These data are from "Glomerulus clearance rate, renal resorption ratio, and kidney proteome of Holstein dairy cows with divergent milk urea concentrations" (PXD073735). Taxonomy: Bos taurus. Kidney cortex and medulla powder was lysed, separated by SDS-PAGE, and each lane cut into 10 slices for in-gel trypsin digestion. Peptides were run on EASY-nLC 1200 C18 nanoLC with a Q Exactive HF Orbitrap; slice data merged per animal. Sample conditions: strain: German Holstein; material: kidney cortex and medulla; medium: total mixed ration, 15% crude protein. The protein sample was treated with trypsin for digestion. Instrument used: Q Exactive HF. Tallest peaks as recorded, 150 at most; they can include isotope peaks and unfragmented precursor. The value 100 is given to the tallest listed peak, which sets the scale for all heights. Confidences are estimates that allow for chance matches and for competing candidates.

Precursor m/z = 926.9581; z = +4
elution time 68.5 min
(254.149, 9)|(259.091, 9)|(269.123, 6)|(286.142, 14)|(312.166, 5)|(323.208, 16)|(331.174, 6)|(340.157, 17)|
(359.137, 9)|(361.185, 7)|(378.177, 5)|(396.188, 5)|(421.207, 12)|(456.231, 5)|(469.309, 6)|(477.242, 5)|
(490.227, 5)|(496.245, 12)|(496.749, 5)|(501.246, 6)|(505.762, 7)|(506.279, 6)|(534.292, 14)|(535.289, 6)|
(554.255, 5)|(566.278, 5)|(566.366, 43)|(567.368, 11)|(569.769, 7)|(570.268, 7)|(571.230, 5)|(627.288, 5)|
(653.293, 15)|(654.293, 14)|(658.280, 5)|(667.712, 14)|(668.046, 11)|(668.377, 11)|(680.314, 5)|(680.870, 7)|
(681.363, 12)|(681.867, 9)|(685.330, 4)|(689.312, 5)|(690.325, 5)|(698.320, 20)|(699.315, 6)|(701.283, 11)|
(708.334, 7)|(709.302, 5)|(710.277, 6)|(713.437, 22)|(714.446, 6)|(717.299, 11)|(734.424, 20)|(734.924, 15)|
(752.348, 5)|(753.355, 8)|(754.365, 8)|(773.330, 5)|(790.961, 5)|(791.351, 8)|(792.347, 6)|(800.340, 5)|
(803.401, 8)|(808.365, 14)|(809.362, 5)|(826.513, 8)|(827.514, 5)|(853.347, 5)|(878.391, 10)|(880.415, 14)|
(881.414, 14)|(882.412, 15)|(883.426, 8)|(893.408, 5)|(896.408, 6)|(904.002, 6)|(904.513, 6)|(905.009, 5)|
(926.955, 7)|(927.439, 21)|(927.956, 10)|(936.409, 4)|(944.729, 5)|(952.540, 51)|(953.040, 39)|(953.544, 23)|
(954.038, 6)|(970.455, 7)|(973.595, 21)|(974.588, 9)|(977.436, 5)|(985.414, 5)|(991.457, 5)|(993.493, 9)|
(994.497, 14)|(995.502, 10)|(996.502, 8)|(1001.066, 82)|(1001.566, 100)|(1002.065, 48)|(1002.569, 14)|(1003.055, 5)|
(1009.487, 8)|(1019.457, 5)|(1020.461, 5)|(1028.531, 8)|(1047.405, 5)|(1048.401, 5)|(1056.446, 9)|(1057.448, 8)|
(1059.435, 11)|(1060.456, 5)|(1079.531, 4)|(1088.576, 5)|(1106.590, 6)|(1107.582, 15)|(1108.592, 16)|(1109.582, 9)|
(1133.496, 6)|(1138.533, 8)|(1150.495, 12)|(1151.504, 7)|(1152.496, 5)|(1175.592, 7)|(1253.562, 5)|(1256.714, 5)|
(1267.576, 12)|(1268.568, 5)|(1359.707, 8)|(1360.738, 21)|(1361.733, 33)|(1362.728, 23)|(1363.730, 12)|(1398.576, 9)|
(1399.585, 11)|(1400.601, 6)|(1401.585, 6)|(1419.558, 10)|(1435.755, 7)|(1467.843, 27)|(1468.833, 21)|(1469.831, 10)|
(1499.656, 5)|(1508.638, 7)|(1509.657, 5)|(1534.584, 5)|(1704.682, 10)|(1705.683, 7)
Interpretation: AVDPTC(pam)KPSPC(pam)DC(pam)C(pam)PPPELPGGPSVFIFPPKPK
Est. probability: 90%
Mods: propionamide on C6, propionamide on C11, propionamide on C13 and propionamide on C14
Mass error: +3.3 ppm
Share of listed intensity explained: 43%
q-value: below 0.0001
Protein: Ig-like domain-containing protein (A0A3Q1M3L6)
Measured neutral mass: 3703.803 Da
Matched peaks:
* 1001.566 = y19++ iso1
* 1001.066 = y19++
* 952.540 = y18++
* 1002.065 = y19++ iso2
* 566.366 = y5+
* 953.040 = y18++ iso1
* 1467.843 = y14+
* 953.544 = y18++ iso2
* 713.437 = y6+
* 973.595 = y8+
* 734.424 = y14++
* 323.208 = PPK internal
* 734.924 = y14++ iso1
* 1002.569 = y19++ iso3
* 667.712 = y19+++
* 534.292 = PPPEL internal
* 286.142 = b3+
* 421.207 = PPPE internal
* 567.368 = y5+ iso1
* 668.377 = y19+++ iso2
* 668.046 = y19+++ iso1
* 1704.682 = b14+
* 359.137 = SPC(pam) internal
* 883.426 = b8+
* 826.513 = y7+
* 1705.683 = b14+ iso1
* 970.455 = b9+
* 926.955 = precursor++++
* 904.002 = y17++
* 714.446 = y6+ iso1
* 954.038 = y18++ iso3
* 469.309 = y4+
* 501.246 = PTC(pam)K internal
* 790.961 = y15++
* 396.188 = PGGPS internal
* 827.514 = y7+ iso1
* 658.280 = b6+
* 685.330 = PTC(pam)KPS internal